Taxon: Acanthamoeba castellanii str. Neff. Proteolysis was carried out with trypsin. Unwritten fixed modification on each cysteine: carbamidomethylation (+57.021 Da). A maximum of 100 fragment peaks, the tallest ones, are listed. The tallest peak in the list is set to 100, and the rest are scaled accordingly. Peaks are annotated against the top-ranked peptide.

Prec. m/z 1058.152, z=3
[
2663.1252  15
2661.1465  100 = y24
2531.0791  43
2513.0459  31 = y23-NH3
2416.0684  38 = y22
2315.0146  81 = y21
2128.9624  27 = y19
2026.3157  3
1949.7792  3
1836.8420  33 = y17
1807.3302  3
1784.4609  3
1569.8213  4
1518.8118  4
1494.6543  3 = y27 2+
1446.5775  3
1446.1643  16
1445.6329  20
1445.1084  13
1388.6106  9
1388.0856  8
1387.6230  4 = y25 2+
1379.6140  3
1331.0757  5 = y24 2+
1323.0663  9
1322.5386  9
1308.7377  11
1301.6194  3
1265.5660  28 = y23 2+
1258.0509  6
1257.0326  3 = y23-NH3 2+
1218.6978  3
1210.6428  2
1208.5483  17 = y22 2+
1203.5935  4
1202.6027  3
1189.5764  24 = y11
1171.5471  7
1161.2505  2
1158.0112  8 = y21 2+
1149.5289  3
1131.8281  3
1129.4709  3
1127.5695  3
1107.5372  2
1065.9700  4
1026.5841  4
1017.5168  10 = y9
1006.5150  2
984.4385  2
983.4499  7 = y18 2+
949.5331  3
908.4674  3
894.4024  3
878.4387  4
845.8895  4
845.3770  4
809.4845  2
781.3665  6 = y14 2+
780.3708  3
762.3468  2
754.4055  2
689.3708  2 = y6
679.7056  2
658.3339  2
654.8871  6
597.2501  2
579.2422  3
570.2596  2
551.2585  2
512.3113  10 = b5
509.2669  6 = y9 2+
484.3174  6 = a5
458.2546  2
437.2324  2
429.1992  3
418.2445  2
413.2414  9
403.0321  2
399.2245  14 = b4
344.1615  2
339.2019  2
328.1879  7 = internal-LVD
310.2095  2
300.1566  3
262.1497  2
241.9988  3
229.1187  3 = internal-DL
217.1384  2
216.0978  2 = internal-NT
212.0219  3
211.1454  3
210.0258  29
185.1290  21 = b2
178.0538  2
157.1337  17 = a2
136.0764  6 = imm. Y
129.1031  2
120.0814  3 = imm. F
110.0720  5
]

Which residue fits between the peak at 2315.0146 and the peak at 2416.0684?
Difference 101.0538, in line with threonine (T) (residue mass 101.0477).

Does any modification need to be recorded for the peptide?
No.

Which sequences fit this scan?
ALVDLMNTGEYEFGAAWDGDGDRNMVLGR
Probability correct: 98%

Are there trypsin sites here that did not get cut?
Yes; the enzyme missed 1, after R23.